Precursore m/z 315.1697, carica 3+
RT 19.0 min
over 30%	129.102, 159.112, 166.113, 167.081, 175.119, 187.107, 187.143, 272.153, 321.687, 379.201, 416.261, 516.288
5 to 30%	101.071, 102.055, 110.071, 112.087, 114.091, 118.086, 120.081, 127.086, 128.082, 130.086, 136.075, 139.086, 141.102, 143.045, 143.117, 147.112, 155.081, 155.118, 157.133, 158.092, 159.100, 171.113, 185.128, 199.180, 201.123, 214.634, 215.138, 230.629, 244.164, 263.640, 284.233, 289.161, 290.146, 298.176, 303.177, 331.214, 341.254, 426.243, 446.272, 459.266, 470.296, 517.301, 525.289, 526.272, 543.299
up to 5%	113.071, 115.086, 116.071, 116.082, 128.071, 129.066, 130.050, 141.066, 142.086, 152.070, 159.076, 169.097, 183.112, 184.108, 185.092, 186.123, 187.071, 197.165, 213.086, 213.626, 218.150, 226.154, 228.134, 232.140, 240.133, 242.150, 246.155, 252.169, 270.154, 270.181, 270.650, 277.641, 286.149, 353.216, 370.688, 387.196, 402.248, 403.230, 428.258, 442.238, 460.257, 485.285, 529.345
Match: SVDVPDRR
Chance of being right: 0.99
Modified residues: none
Formula: C38H66N14O14
Theoretical neutral mass: 942.4883 Da
Precursor neutral mass: 942.487 Da
Stretches of unproven order: S1-V2, P5-D6
Peak annotations: 112.087: immonium R-NH3; 158.092: y1-NH3; 159.112: a2; 166.113: y2++; 169.097: b2-H2O; 175.119: y1; 187.107: b2; 263.640: y4-NH3++; 272.153: y4++; 321.687: y5++; 370.688: y6-NH3++; 379.201: y6++; 525.289: y4-H2O; 526.272: y4-NH3; 543.299: y4

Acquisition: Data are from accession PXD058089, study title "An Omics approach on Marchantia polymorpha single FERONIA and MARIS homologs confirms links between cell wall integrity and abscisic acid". Sample source (organism): Marchantia polymorpha. Recorded for this sample: run type: fraction series; material: thallus with rhizoids; pooled conditions: Tak-1, Tak-2, Mpfer-1, Mpmri-1; extract: strong cation exchange fractionation; fraction: SCX fraction 8. Protein cleavage by trypsin. Mass spectrometer: Q Exactive Plus. Fragmentation method: HCD.